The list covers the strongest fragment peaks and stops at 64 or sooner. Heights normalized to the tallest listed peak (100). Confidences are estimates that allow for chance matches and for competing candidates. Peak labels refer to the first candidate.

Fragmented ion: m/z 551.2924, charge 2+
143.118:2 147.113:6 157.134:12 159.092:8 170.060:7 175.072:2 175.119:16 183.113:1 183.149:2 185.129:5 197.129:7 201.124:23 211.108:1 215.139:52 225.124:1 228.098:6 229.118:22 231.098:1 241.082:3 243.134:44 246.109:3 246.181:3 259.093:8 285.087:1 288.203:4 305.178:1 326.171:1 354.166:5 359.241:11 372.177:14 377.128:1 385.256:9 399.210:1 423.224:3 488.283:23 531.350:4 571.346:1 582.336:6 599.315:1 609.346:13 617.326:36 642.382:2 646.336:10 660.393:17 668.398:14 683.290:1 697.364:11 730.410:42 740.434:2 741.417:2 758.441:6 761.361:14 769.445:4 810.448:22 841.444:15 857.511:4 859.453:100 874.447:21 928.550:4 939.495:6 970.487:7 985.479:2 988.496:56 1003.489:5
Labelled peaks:
y1 +R	175.119
y2 +L	288.203
y3 +A	359.241
y4 +E	488.283
y5 +E	617.326
y6 +L	730.410
y7 +E	859.453
y8 +E	988.496
b2 +IE	243.134
b3 +E	372.177
y5-H2O	599.315
y7-H2O	841.444
y8-H2O	970.487
b2-H2O	225.124
b3-H2O	354.166
a2	215.139
internal AL-CO	157.134
internal AL	185.129
internal EE-CO	231.098
internal EE-H2O	241.082
internal EE	259.093
Interpretation: IEELEEALR - 0.99
PTMs: none; Molecular formula: C47H80N12O18; Calculated mass: 1100.5714 Da; Protein: ELKS/Rab6-interacting/CAST family member 1 (Erc1, Q99MI1); Location: 843-851; Organism: Mus musculus; Neutral mass: 1100.570 Da

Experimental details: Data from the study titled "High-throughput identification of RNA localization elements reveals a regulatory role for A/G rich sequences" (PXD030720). The origin of the sample is Mus musculus. Experimental condition: material: RNA pull-down eluate from differentiated neuronal cell lysate; extract: desthiobiotinylated RNA affinity purification. Protein digestion was performed with trypsin. Run on Q Exactive HF. These are deconvoluted peaks, so an ion of higher charge, the precursor included, can appear at its 1+ m/z.